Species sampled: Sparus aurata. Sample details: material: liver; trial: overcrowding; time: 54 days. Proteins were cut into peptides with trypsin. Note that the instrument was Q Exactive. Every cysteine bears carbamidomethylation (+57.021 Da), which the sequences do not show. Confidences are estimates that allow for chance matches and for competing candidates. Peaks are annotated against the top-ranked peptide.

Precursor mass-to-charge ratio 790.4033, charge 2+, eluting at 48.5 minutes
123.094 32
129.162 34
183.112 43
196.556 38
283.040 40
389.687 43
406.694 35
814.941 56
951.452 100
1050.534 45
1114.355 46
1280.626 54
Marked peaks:
183.112: b2-H2O
951.452: y8
1050.534: y9
1280.626: y11
Likeliest peptide: VTVTEVSEMDSVRK
Reliability: 60%
Could also be: another sequence or form (confidence 40%)